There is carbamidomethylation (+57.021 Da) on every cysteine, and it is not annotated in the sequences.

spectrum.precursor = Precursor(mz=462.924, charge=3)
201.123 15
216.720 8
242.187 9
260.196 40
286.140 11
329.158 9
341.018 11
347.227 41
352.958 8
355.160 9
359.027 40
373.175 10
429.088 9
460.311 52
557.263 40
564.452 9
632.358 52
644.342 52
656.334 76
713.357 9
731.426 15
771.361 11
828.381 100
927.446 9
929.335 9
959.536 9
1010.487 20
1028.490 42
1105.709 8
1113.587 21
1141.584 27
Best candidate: VGDRLDVGDISLK (99%)
PTMs: none | Calculated monoisotopic mass: 1385.7514 Da | Explained intensity: 50% | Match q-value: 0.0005 | Protein match: Cytochrome c biogenesis protein CcsB (ccsB, O68616) | Measured neutral mass: 1385.750 Da | Residues the ladder does not order: G2-R4, L5-D6, G8-D9, L12-K13
Fragment annotation: 656.334 = b6, 460.311 = y4, 644.342 = y12(2+), 632.358 = y6, 347.227 = y3, 260.196 = y2, 201.123 = int. IS, 731.426 = y7, 286.140 = int. GDI, 927.446 = b9, 959.536 = y9, 329.158 = int. GDR, 242.187 = y2-H2O

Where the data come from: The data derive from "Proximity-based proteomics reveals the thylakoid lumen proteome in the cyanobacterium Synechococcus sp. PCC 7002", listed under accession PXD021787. The study's record names Synechococcus sp. and Picosynechococcus sp. PCC 7002. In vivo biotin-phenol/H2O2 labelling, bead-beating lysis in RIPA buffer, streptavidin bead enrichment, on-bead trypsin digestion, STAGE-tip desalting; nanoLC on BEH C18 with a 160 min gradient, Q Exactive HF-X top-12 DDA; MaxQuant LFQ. Experimental condition: strain: PCC 7002; material: cells; medium: A+ medium, 37 °C, continuous light; treatment: biotin-phenol 2.5 mM 30 min then H2O2 10 mM 1 min (APEX2 labelling); extract: streptavidin enrichment of biotinylated proteins, on-bead trypsin digest. Enzymatic digestion was performed using trypsin. These spectra were measured on Q Exactive HF-X. Peaks come from MaxQuant's processed lists, in which most multiply charged fragments are given as 1+.